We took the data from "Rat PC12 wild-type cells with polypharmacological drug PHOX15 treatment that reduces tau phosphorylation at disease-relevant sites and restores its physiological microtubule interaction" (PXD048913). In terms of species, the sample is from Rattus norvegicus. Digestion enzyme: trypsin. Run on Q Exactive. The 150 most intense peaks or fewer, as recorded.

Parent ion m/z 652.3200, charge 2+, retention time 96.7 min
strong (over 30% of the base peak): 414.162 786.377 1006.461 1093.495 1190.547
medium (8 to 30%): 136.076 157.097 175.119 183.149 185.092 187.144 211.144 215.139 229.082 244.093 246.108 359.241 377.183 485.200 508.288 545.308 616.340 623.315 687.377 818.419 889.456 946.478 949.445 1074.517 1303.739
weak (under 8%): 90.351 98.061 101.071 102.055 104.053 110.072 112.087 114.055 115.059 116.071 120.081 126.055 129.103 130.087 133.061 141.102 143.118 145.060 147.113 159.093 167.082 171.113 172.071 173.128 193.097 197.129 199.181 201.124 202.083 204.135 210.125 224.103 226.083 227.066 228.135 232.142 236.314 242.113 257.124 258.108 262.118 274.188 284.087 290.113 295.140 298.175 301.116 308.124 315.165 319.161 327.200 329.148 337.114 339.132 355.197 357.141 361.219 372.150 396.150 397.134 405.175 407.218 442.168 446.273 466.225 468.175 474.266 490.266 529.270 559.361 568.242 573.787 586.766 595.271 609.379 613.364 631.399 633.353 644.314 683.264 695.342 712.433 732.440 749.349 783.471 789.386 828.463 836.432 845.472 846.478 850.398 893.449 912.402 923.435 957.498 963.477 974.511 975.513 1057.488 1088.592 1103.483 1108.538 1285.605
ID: LPSGYYDFSVR
Probability correct: 0.99
Theoretical neutral mass: 1302.6245 Da | Intensity explained: 49% | Bonds covered: 10 of 10 | Organism: Rattus norvegicus | Measured neutral mass: 1302.625 Da | Residues the ladder does not order: none
Explained peaks: Imm-R-NH3 112.087; Imm-F 120.081; Imm-Y 136.076; int SG 145.060; int PS-CO 157.097; int PS-H2O 167.082; y1 175.119; a2 183.149; int PS 185.092; b2 211.144; int PSG-H2O 224.103; int PSG 242.113; y2 274.188; int SGY-H2O 290.113; b3 298.175; int SGY 308.124; a4 327.200; b4 355.197; y3 361.219; int PSGY 405.175; y4 508.288; int PSGYY 568.242; y10-H2O 2+ 586.766; y5 623.315; int PSGYYD 683.264; y6 786.377; y7 949.445; y8 1006.461; y9 1093.495; y10 1190.547